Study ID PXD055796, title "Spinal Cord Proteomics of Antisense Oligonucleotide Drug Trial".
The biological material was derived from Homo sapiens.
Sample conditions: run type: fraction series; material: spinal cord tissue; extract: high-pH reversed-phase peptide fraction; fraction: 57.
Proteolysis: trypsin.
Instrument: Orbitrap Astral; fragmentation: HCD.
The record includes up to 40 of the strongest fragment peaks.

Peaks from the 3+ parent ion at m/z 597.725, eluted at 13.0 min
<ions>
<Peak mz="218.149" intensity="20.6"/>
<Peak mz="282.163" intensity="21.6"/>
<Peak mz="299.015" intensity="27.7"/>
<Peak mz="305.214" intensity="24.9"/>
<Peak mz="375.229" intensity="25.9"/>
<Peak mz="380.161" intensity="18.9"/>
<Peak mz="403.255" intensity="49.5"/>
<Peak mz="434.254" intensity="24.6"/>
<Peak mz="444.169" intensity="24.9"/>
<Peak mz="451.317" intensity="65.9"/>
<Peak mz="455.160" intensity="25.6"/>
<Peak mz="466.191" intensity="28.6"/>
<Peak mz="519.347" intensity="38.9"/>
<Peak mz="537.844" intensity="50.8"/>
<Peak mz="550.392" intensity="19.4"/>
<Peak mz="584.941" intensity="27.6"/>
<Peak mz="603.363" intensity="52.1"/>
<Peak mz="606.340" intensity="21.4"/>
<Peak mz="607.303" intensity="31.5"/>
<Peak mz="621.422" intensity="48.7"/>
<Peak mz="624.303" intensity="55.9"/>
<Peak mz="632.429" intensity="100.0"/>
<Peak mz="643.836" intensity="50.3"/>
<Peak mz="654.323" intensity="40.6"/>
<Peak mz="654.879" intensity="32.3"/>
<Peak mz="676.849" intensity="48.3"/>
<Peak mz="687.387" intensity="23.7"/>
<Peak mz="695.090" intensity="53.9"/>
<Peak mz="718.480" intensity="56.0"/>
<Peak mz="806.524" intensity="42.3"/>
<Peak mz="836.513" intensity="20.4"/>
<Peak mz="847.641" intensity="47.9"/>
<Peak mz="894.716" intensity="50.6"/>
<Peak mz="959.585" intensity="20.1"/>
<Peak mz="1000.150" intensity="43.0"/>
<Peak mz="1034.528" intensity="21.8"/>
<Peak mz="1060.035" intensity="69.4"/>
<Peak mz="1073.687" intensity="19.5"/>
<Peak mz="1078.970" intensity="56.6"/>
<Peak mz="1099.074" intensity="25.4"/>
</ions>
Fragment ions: 451.32: y1, 550.39: y2, 621.42: y3, 718.48: y4, 403.26: y5++, 519.35: b2, 632.43: b3, 1073.69: b7, 305.21: cleaved tag
Top candidate: (+304.21)-ITLLLQSPAVK(+304.21)
Match probability: 99%
Elemental formula: C71[13C]14H149N15[15N]4O21
Calculated monoisotopic mass: 1790.1527 Da
Explained intensity: 28%
Cleavages seen: 7 of 10
Source protein: E3 ubiquitin-protein ligase HECW1 (HECW1, Q76N89)
Measured neutral mass: 1790.153 Da
Order not shown by the fragments: I1-T2, L4-Q6